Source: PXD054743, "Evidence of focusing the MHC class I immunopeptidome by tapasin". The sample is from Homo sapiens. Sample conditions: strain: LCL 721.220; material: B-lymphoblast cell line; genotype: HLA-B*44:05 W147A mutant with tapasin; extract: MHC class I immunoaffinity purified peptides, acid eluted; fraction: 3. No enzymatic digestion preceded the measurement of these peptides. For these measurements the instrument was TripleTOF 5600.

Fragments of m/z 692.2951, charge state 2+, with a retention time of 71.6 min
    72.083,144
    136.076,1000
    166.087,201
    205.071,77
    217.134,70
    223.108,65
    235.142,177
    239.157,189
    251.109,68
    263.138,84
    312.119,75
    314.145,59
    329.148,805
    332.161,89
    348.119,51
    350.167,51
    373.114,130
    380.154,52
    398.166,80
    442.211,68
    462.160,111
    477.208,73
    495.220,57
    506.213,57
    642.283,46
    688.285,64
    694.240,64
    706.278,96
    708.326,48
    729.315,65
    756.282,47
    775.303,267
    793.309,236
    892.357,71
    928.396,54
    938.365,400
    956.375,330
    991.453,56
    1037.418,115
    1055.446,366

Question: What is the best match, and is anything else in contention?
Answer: AEM[Oxidation]GGPFSYVYF (very strong)

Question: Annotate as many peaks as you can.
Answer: 136.076 -> imm. Y | 329.148 -> y(2) | 938.365 -> b(9)-H2O | 1055.446 -> b(10) | 956.375 -> b(9) | 775.303 -> b(8)-H2O | 793.309 -> b(8) | 166.087 -> y(1) | 235.142 -> int. YV-CO | 72.083 -> imm. V | 1037.418 -> b(10)-H2O | 462.160 -> b(5) | 706.278 -> b(7) | 332.161 -> int. PFS | 263.138 -> int. YV | 398.166 -> b(5)-CH4SO | 729.315 -> b(8)-CH4SO | 688.285 -> b(7)-H2O | 314.145 -> int. PFS-H2O | 495.220 -> b(6)-CH4SO | 991.453 -> b(10)-CH4SO | 350.167 -> int. SYV | 348.119 -> b(3) | 642.283 -> b(7)-CH4SO

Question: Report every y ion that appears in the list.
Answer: y1 and y2.

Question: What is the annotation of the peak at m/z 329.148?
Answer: The peak at m/z 329.148 is y(2): the last 2 residues (YF), charge 1+.

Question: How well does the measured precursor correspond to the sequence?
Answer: Error -7.0 ppm vs. calculated m/z 692.2999.